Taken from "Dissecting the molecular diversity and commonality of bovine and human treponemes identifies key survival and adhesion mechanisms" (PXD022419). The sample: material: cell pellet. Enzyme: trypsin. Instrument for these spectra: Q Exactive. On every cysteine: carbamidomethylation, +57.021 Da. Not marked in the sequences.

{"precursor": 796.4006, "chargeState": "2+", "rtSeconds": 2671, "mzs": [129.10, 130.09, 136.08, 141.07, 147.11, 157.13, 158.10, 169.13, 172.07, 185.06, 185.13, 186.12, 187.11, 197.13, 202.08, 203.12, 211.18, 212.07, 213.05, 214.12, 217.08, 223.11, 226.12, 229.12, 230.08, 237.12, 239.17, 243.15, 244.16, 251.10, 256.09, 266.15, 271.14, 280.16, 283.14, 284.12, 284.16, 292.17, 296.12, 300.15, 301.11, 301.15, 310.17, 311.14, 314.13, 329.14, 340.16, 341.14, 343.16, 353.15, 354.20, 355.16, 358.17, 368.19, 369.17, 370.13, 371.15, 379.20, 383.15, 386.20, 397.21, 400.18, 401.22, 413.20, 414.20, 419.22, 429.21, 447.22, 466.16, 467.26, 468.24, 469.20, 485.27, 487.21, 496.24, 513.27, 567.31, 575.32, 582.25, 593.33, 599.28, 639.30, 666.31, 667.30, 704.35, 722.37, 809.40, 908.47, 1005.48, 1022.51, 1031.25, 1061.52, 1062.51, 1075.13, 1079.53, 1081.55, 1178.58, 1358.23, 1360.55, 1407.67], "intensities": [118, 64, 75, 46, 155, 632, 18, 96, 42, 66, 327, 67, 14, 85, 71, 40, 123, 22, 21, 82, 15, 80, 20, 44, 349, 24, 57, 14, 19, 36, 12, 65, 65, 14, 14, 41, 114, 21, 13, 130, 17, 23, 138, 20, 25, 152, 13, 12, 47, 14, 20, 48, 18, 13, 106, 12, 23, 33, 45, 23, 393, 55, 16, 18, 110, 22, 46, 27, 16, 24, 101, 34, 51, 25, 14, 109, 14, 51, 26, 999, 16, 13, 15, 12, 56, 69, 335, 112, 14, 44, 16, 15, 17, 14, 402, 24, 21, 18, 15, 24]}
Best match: AIDNVGNVSEPVSYK
Est. probability: 0.99
Modifications: none | Chemical formula: C69H110N18O25 | Monoisotopic mass: 1590.7890 Da | Mass error: -1.4 ppm | Share of listed intensity explained: 81% | Backbone bonds with an ion: 12 of 14 | From protein: Cadherin domain-containing protein (HMPREF9195_00103, A0AA87THL0) | Protein positions: 300-314 | Order not shown by the fragments: A1-I2, P11-V12
Annotated peaks:
- 129.10: y1-H2O
- 130.09: y1-NH3
- 136.08: imm Y
- 147.11: y1
- 157.13: a2
- 169.13: int(PV-CO)
- 172.07: int(GN)
- 185.13: b2
- 186.12: int(NV-CO)
- 187.11: int(VS)
- 197.13: int(PV)
- 202.08: int(DN-CO)
- 214.12: int(NV)
- 217.08: int(SE)
- 223.11: int(SY-CO)
- 229.12: int(ID)
- 230.08: int(DN)
- 251.10: int(SY)
- 266.15: int(PVS-H2O)
- 271.14: int(NVG)
- 283.14: int(NVS-H2O)
- 284.16: int(PVS)
- 292.17: y2-H2O
- 296.12: int(SEP-H2O)
- 300.15: b3
- 301.15: int(NVS)
- 310.17: y2
- 314.13: int(SEP)
- 329.14: int(DNV)
- 343.16: int(IDN)
- 358.17: int(GNVS)
- 379.20: y3-H2O
- 386.20: a4
- 397.21: y3
- 413.20: int(VSEP)
- 414.20: b4
- 447.22: int(PVSY)
- 485.27: a5
- 496.24: b5-NH3
- 513.27: b5
- 575.32: y5-H2O
- 593.33: y5
- 667.30: b7-NH3
- 722.37: y6
- 809.40: y7
- 908.47: y8
- 1005.48: y9-NH3
- 1022.51: y9
- 1061.52: y10-H2O
- 1062.51: y10-NH3
- 1079.53: y10
- 1407.67: y13